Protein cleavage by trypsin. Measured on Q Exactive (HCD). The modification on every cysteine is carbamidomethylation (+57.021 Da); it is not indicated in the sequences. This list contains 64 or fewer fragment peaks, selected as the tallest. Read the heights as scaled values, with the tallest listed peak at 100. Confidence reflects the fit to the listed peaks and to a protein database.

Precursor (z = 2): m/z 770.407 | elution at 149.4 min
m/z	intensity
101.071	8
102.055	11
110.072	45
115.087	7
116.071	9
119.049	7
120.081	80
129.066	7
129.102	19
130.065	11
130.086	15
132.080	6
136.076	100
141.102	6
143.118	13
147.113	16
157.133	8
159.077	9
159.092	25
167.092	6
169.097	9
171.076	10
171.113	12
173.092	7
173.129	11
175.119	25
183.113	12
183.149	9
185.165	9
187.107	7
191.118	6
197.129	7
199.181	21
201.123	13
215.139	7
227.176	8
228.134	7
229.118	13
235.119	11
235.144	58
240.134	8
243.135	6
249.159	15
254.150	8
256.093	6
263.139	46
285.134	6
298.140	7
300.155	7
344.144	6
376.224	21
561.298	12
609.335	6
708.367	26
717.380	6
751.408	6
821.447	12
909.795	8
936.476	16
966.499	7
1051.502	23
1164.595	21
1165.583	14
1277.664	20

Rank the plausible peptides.
VYLLDDIFASLDR
Conf.: very high
Next best: none close

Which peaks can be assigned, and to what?
136.08: Y immonium
120.08: F immonium
235.14: a2
263.14: b2
708.37: y6
175.12: y1
1051.50: y9
376.22: b3
1164.60: y10
199.18: LL-CO internal
1277.66: y11
936.48: y8
201.12: SL internal
229.12: LD internal
821.45: y7
561.30: y5
183.11: SL-H2O internal
173.13: SL-CO internal
159.08: AS internal
227.18: LL internal
344.14: LDD internal

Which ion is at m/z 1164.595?
Peak m/z 1164.595 -> y10: the last 10 residues (LDDIFASLDR), charge 1+.

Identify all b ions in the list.
b2 and b3.

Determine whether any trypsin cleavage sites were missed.
Missed cleavages: none.